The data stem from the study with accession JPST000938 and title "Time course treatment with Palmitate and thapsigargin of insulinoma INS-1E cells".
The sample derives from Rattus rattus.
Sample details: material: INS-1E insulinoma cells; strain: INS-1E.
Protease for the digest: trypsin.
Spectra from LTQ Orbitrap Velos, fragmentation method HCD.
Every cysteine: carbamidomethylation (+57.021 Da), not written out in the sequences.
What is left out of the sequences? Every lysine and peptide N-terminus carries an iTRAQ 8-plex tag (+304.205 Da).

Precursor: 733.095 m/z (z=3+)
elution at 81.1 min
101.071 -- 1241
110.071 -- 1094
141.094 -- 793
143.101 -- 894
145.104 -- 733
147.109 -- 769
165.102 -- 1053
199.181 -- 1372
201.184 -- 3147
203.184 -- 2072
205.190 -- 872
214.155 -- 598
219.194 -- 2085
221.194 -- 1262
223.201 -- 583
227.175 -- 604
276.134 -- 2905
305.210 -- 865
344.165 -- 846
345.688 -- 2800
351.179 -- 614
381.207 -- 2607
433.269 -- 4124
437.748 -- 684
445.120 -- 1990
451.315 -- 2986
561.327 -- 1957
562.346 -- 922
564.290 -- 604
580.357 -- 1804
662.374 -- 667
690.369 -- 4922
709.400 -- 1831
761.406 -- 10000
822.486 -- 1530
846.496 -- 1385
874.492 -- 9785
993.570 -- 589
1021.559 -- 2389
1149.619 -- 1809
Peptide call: QQEALFQLLIEEK - confident
Modified residues: only the fixed ones
Calculated mass: 2196.2615 Da
Matched intensity: 66%
Bond coverage: 11 of 12
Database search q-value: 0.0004
Protein: inositol-1,4-bisphosphate 1-phosphatase (Inpp1, A0ABK0LV86)
Residues: 71-83
Precursor neutral mass: 2196.263 Da
Order not fixed by the main ion series: none
Annotation: 101.071 -> immonium Q, 199.181 -> LL-CO internal, 227.175 -> LL internal, 276.134 -> FQ internal, 305.210 -> intact tag, 433.269 -> b1, 451.315 -> y1, 561.327 -> b2, 562.346 -> y2-H2O, 580.357 -> y2, 690.369 -> b3, 709.400 -> y3, 761.406 -> b4, 822.486 -> y4, 846.496 -> a5, 874.492 -> b5, 993.570 -> a6, 1021.559 -> b6, 1149.619 -> b7